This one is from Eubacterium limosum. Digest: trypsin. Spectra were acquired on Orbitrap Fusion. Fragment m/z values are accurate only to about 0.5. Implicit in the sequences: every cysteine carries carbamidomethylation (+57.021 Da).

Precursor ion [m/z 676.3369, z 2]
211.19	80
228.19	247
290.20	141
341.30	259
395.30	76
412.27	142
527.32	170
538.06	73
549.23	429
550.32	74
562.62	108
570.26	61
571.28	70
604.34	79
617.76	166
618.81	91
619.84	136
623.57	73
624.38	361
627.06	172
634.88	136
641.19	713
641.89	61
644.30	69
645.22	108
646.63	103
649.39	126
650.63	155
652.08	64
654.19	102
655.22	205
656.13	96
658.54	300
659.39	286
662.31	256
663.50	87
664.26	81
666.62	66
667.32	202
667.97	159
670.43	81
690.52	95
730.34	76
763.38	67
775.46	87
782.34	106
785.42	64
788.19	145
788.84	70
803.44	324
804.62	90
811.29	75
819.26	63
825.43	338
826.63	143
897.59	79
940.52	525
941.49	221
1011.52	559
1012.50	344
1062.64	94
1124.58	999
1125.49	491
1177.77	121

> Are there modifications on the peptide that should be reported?
No modifications to list.

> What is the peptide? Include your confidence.
VQLADYLCVDR
Est. probability: 99%
Next best: none in contention

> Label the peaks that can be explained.
b(2)-NH3	211.19
b(2)	228.19
y(2)	290.20
b(3)	341.30
b(4)-NH3	395.30
b(4)	412.27
b(5)	527.32
y(4)	549.23
y(4) M+1	550.32
y(10) 2+	627.06
y(5)-H2O	644.30
y(5)	662.31
y(5) M+1	663.50
prec-H2O 2+	667.32
b(6)	690.52
a(7)	775.46
b(7)-H2O	785.42
b(7)	803.44
b(7) M+1	804.62
y(6)	825.43
y(7)	940.52
y(7) M+1	941.49
y(8)	1011.52
y(8) M+1	1012.50
b(9)	1062.64
y(9)	1124.58
y(9) M+1	1125.49

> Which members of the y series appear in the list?
y2, y4, y5, y6, y7, y8, y9 and y10.

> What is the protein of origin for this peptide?
Crp/Fnr family transcriptional regulator (B2M23_17950, A0AAC9QX19), residues 187 to 197 (not unique: other genes encoding it, 2).

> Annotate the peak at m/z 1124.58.
Assignment for m/z 1124.58: y(9), i.e. the last 9 residues (LADYLCVDR), charge 1+.